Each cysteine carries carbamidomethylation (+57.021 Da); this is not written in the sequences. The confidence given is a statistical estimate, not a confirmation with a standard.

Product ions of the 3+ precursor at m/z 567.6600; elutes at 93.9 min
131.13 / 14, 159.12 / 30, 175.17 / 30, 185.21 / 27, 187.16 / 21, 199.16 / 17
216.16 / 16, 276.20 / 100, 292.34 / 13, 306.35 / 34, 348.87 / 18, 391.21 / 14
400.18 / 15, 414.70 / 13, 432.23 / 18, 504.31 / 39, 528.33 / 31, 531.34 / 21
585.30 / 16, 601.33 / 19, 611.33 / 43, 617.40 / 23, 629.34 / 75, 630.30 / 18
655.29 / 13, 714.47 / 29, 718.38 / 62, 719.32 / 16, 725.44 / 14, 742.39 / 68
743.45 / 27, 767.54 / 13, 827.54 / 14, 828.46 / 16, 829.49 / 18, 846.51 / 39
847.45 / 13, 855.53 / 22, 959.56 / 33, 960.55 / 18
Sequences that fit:
  RTAAQTIIQTILDTR, secure, 99%
Precursor error: +0.1 ppm
Matched intensity: 70%
Backbone bonds with an ion: 11 of 14
Species: Mycolicibacterium smegmatis
Observed mass: 1699.958 Da
Ion assignments: 175.17 is y1; 276.20 is y2; 391.21 is y3; 400.18 is b4; 504.31 is y4; 528.33 is b5; 601.33 is a6; 611.33 is b6-H2O; 617.40 is y5; 629.34 is b6; 630.30 is b6 iso1; 718.38 is y6; 719.32 is y6 iso1; 725.44 is b7-NH3; 742.39 is b7; 743.45 is b7 iso1; 828.46 is y7-H2O; 829.49 is y7-NH3; 846.51 is y7; 847.45 is y7 iso1; 855.53 is b8; 959.56 is y8; 960.55 is y8 iso1

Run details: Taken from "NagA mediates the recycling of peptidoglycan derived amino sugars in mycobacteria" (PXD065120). organism=Mycolicibacterium smegmatis. Recorded for this sample: material: whole cells; medium: Middlebrook 7H9; time: mid-exponential phase (OD600 0.8); genotype: wild type. Peptides were generated by digestion with trypsin. Instrument: Orbitrap Fusion. Fragment masses are of low resolution, good to about 0.5 m/z.